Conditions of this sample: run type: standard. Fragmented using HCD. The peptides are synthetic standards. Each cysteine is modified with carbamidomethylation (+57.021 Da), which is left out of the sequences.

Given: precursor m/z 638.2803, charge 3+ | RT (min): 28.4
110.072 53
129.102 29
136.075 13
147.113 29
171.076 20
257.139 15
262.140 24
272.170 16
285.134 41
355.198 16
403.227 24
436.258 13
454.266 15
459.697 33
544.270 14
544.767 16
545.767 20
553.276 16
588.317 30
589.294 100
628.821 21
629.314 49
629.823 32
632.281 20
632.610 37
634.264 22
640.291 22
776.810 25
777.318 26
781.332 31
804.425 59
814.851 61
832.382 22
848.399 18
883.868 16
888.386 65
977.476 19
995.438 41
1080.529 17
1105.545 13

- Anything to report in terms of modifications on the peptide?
  Negative.

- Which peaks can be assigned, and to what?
  110.07 = immonium H, 129.10 = y1-H2O, 136.08 = immonium Y, 147.11 = y1, 257.14 = a2, 262.14 = y2, 285.13 = b2, 459.70 = b7²⁺, 589.29 = y5, 632.28 = precursor-H2O³⁺, 632.61 = precursor-NH3³⁺, 634.26 = b5, 640.29 = y10²⁺, 776.81 = b12²⁺, 777.32 = b12²⁺ 13C, 781.33 = b6, 814.85 = y13²⁺, 832.38 = y7, 883.87 = b14²⁺, 888.39 = y14²⁺, 995.44 = y8

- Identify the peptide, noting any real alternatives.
  * HFGYEFHYENNNVDK (confidence 0.99)

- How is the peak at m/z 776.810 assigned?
  Peak at m/z 776.810, assigned b12²⁺: the first 12 residues (HFGYEFHYENNN), charge 2+.

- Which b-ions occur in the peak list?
  b2, b5, b6, b7, b12 and b14.

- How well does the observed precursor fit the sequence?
  The mass error is +0.8 ppm, as the calculated m/z is 638.2798.